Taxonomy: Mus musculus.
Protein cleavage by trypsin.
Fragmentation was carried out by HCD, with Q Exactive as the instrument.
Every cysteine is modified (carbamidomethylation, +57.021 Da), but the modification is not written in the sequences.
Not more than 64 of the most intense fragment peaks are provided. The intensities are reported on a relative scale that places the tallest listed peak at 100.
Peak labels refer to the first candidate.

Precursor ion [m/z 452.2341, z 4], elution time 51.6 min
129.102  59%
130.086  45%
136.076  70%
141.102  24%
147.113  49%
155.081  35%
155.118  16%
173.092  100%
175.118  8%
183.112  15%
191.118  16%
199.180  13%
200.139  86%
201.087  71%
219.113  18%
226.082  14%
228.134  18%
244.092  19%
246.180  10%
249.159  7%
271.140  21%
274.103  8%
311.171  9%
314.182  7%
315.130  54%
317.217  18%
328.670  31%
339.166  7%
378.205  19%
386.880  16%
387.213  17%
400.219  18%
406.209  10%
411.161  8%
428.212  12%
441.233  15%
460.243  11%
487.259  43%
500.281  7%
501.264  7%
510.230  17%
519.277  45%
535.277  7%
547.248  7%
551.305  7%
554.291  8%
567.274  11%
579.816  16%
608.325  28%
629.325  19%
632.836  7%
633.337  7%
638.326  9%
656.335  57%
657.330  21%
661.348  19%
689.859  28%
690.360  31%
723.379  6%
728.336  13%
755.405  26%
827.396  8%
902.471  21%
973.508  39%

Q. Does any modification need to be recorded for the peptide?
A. Yes, the peptide carries a diglycine remnant of ubiquitin on K6.

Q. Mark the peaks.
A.
* 173.092 = a2
* 200.139 = int(NI-CO)
* 201.087 = b2
* 136.076 = imm(Y)
* 129.102 = y1-H2O
* 656.335 = y6
* 315.130 = b3
* 147.113 = y1
* 130.086 = y1-NH3
* 519.277 = y5
* 487.259 = y9(2+)
* 973.508 = y9
* 690.360 = y11(2+) isotope
* 328.670 = y6(2+)
* 689.859 = y11(2+)
* 608.325 = y10(2+)
* 755.405 = y7
* 902.471 = y8
* 244.092 = int(EN)
* 378.205 = y7(2+)
* 219.113 = int(AF)
* 400.219 = a4
* 317.217 = y3
* 228.134 = int(NI)
* 191.118 = int(AF-CO)
* 226.082 = int(EN-H2O)
* 428.212 = b4
* 460.243 = y11(3+)
* 246.180 = y2
* 406.209 = int(YK[+114.0429])
* 638.326 = y6-H2O
* 274.103 = int(SDA)
* 411.161 = int(HSDA)
* 633.337 = int(NIYK[+114.0429])
* 501.264 = y5-H2O
* 314.182 = int(K[+114.0429]A)

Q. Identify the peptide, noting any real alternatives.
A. AENIYK[+114.0429]AFVHSDAVK
Confidence: 99%

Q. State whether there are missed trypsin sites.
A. None present.

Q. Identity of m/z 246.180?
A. The signal at m/z 246.180 is annotated y2: the last 2 residues (VK), charge 1+.